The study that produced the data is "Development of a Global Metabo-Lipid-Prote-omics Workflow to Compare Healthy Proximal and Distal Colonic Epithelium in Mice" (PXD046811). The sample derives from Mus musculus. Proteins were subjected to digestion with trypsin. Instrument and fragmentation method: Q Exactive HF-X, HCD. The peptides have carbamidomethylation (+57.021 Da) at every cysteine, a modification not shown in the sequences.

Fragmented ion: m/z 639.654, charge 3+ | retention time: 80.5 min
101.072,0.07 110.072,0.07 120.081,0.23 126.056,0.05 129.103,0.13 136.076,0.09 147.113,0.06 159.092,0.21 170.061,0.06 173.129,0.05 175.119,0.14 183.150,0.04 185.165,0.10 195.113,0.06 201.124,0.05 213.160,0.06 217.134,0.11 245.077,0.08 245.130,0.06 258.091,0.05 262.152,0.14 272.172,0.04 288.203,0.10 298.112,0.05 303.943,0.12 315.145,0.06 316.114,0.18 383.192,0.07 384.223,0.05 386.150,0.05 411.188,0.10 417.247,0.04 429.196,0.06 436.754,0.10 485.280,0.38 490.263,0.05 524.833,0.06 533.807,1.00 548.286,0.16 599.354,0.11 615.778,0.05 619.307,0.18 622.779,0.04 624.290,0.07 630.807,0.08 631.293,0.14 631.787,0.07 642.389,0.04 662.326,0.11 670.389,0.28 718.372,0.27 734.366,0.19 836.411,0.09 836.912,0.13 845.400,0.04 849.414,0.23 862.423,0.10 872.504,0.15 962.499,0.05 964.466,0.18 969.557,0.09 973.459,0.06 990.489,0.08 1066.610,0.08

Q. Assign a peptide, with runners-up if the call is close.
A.
  LSRLEAPCQQWMELR | confident, 99%

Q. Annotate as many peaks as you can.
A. 101.072: immonium Q, 159.092: immonium W, 173.129: a2, 175.119: y1, 201.124: b2, 288.203: y2, 384.223: b7(2+), 386.150: internal-PCQ, 417.247: y3, 548.286: y4, 599.354: b5, 615.778: y9-NH3(2+), 624.290: y9(2+), 642.389: a6, 670.389: b6, 734.366: y5, 845.400: y6-NH3, 862.423: y6, 973.459: y7-NH3, 990.489: y7
Another precursor seems to contribute: EDALMVELDSR, 2+, precursor 639.30. Ions: 245.077: b2, 262.152: y2, 316.114: b3, 429.196: b4, 490.263: y4, 619.307: y5, 718.372: y6, 849.414: y7, 962.499: y8